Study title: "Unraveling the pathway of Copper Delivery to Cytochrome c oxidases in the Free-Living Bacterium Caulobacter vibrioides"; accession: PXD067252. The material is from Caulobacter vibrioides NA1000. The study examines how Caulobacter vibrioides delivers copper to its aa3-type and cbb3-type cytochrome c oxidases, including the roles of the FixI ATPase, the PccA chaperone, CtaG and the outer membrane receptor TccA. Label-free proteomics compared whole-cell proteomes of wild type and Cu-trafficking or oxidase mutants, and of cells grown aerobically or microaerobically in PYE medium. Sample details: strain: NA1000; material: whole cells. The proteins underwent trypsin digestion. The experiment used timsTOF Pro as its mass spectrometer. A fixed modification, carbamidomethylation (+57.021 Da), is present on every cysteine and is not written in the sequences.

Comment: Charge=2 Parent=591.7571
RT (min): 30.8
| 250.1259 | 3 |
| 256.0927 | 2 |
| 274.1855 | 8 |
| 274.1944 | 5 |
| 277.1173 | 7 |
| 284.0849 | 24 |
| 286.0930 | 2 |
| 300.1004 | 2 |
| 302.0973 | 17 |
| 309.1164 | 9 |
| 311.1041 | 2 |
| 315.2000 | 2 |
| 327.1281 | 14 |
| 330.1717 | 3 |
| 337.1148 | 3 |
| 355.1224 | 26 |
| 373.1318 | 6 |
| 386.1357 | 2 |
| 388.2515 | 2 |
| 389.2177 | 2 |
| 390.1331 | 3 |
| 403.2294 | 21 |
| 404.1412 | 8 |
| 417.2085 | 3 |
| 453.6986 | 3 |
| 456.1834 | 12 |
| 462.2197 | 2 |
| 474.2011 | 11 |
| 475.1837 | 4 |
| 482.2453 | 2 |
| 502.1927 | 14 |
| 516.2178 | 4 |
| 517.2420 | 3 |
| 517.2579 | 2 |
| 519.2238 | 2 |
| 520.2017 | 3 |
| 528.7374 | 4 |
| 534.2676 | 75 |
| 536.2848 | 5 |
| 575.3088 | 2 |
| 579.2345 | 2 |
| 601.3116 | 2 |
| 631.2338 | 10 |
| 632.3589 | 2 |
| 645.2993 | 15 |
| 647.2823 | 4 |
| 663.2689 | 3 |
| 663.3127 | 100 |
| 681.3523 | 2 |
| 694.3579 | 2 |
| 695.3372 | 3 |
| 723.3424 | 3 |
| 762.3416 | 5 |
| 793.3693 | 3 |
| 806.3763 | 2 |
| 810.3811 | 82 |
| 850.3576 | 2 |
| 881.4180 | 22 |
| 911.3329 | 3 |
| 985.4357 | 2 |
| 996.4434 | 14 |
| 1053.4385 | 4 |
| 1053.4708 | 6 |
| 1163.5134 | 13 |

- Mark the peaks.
  274.1855: y2, 403.2294: y3, 534.2676: y4, 663.3127: y5, 810.3811: y6, 881.4180: y7, 996.4434: y8, 1053.4708: y9, 302.0973: b3, 373.1318: b4, 520.2017: b5, 517.2420: y4-NH3, 645.2993: y5-H2O, 284.0849: b3-H2O, 355.1224: b4-H2O, 502.1927: b5-H2O, 631.2338: b6-H2O, 277.1173: internal-FE, 390.1331: internal-EME

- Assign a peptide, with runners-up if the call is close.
  * EGDAFEMEVR	0.99

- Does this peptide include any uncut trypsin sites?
  It has none.

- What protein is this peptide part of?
  PDZ domain family protein (CCNA_00150, A0A0H3C2W3), residues 302 to 311.

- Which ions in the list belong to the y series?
  y2, y3, y4, y5, y6, y7, y8 and y9.

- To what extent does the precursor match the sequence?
  A theoretical m/z of 591.7584 puts the error at -2.2 ppm.